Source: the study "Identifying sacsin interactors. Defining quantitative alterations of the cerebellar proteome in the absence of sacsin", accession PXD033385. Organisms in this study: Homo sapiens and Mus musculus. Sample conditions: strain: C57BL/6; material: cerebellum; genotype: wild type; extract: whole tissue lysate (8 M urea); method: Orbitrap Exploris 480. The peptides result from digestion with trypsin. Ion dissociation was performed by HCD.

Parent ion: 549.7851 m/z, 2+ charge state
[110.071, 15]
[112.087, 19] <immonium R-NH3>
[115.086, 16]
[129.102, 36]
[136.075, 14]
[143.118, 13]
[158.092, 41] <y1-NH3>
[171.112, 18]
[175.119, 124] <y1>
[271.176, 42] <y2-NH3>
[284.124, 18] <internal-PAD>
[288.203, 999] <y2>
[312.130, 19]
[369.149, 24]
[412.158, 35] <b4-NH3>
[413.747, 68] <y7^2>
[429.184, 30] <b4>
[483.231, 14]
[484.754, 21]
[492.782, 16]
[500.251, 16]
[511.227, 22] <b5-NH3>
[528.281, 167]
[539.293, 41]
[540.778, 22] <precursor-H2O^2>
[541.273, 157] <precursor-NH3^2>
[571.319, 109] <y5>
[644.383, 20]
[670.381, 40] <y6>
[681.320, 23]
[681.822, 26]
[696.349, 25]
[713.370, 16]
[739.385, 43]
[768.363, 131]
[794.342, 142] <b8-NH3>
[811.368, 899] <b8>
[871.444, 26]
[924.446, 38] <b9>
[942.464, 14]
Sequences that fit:
  [+43.0058]-GGDRVPADLR (confidence 0.40)
  [+43.0058]-GGDRVPADIR (confidence 0.40)
Leucine and isoleucine cannot be told apart here.
Observed mass: 1097.556 Da